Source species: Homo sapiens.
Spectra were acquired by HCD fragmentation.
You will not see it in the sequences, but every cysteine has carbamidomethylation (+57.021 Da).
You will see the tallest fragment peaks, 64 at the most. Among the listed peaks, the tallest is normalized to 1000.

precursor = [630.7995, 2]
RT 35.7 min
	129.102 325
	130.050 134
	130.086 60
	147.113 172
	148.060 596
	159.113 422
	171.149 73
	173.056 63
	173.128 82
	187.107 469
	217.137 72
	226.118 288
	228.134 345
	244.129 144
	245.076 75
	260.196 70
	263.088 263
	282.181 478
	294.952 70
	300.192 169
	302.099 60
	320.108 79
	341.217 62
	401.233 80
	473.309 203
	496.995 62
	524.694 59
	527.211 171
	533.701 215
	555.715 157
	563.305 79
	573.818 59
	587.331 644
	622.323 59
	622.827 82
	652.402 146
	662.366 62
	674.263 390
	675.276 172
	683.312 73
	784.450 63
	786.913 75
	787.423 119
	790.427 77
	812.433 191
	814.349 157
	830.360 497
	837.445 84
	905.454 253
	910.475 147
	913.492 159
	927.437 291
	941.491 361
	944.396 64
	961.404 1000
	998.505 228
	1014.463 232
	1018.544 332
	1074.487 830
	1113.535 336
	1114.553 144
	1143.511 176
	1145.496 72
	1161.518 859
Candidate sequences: {"VSLMRPQEGDE": 0.99}
Monoisotopic mass: 1259.5816 Da
Explained intensity: 63%
Cleavages seen: 8 of 10
Source protein: Anthrax toxin receptor 2 (ANTXR2, P58335)
Residues: 466-476
Protein's organism: Homo sapiens
Measured neutral mass: 1259.584 Da
Stretches of unproven order: P6-E8
Interpreted peaks:
	129.102 325 = ?
	130.050 134 = y1-H2O
	130.086 60 = ?
	147.113 172 = ?
	148.060 596 = y1
	159.113 422 = a2
	171.149 73 = ?
	173.056 63 = GD internal
	173.128 82 = ?
	187.107 469 = b2
	217.137 72 = ?
	226.118 288 = PQ internal
	228.134 345 = ?
	244.129 144 = ?
	245.076 75 = y2-H2O
	260.196 70 = ?
	263.088 263 = y2
	282.181 478 = b3-H2O
	294.952 70 = ?
	300.192 169 = b3
	302.099 60 = y3-H2O
	320.108 79 = y3
	341.217 62 = ?
	401.233 80 = LMR internal
	473.309 203 = ?
	496.995 62 = ?
	524.694 59 = ?
	527.211 171 = PQEGD internal
	533.701 215 = ?
	555.715 157 = ?
	563.305 79 = ?
	573.818 59 = ?
	587.331 644 = b5
	622.323 59 = ?
	622.827 82 = ?
	652.402 146 = ?
	662.366 62 = ?
	674.263 390 = y6
	675.276 172 = ?
	683.312 73 = ?
	784.450 63 = ?
	786.913 75 = ?
	787.423 119 = ?
	790.427 77 = ?
	812.433 191 = ?
	814.349 157 = ?
	830.360 497 = y7
	837.445 84 = ?
	905.454 253 = ?
	910.475 147 = ?
	913.492 159 = a8
	927.437 291 = ?
	941.491 361 = b8
	944.396 64 = ?
	961.404 1000 = y8
	998.505 228 = b9
	1014.463 232 = ?
	1018.544 332 = ?
	1074.487 830 = y9
	1113.535 336 = b10
	1114.553 144 = ?
	1143.511 176 = y10-H2O
	1145.496 72 = ?
	1161.518 859 = y10